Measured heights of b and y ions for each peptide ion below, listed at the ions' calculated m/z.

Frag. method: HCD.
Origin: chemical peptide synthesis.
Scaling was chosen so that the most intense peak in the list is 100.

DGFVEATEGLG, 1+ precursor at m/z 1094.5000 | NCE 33
246.145 5 y(3)+
320.124 100 b(3)+
375.187 6 y(4)+
419.193 40 b(4)+
476.235 8 y(5)+
548.235 22 b(5)+
619.272 17 b(6)+
720.320 9 b(7)+
906.384 8 b(9)+

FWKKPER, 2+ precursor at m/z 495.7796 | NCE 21
175.119 23 y(1)+
329.206 44 y(5)++
334.155 72 b(2)+
401.214 55 y(3)+
422.245 44 y(6)++
462.250 18 b(3)+
529.309 54 y(4)+
590.345 18 b(4)+
657.404 100 y(5)+
816.440 13 b(6)+

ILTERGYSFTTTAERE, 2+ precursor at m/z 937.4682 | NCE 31
148.060 19 y(1)+
227.175 43 b(2)+
304.162 100 y(2)+
504.241 30 y(4)+
605.289 24 y(5)+
613.367 45 b(5)+
706.337 19 y(6)+
709.339 95 y(12)++
807.384 37 y(7)+
863.942 97 b(15)++
954.453 27 y(8)+
1041.485 28 y(9)+
1067.552 30 b(9)+
1168.600 22 b(10)+
1204.548 22 y(10)+
1261.570 59 y(11)+
1269.647 19 b(11)+
1441.732 21 b(13)+

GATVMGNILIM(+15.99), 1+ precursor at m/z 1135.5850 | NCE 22
279.137 3 y(2)+
392.221 9 y(3)+
460.222 3 b(5)+
505.305 8 y(4)+
619.348 11 y(5)+
631.287 8 b(7)+
676.370 22 y(6)+
744.371 76 b(8)+
807.410 26 y(7)+
857.455 75 b(9)+
906.479 6 y(8)+
970.539 100 b(10)+
1007.526 5 y(9)+

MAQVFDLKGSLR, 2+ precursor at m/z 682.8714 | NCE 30
175.119 11 y(1)+
203.085 13 b(2)+
288.203 3 y(2)+
331.143 71 b(3)+
337.221 2 y(6)++
375.235 3 y(3)+
430.212 18 b(4)+
432.257 28 y(4)+
468.269 8 y(8)++
517.803 16 y(9)++
560.352 20 y(5)+
577.280 3 b(5)+
581.833 31 y(10)++
617.351 33 y(11)++
673.436 30 y(6)+
692.307 5 b(6)+
788.462 38 y(7)+
805.391 3 b(7)+
935.531 100 y(8)+
1034.599 46 y(9)+
1162.658 13 y(10)+
1233.695 5 y(11)+

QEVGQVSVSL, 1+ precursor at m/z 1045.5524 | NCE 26
219.134 5 y(2)+
258.108 16 b(2)+
318.202 3 y(3)+
357.177 31 b(3)+
405.234 5 y(4)+
414.198 36 b(4)+
504.303 9 y(5)+
542.257 65 b(5)+
632.361 7 y(6)+
641.325 100 b(6)+
689.383 12 y(7)+
728.357 47 b(7)+
788.451 22 y(8)+
827.426 61 b(8)+
914.458 26 b(9)+

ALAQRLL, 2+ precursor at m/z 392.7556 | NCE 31
132.102 1 y(1)+
185.128 14 b(2)+
401.287 5 y(3)+
529.346 19 y(4)+
540.325 2 b(5)+
600.383 100 y(5)+
713.467 6 y(6)+

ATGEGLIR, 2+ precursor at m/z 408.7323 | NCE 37
173.092 28 b(2)+
175.119 65 y(1)+
288.203 22 y(2)+
401.287 9 y(3)+
458.309 96 y(4)+
587.351 24 y(5)+
644.373 100 y(6)+
745.420 10 y(7)+

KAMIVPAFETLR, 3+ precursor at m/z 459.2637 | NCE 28
175.119 11 y(1)+
200.139 2 b(2)+
272.170 3 b(5)++
288.203 6 y(2)+
320.696 10 b(6)++
331.180 6 b(3)+
333.184 11 y(5)++
389.251 39 y(3)+
417.229 73 y(7)++
444.264 55 b(4)+
466.764 1 y(8)++
518.293 61 y(4)+
543.332 100 b(5)+
624.344 1 y(11)++
665.362 77 y(5)+
711.422 39 b(7)+
736.399 37 y(6)+
833.452 45 y(7)+
858.491 5 b(8)+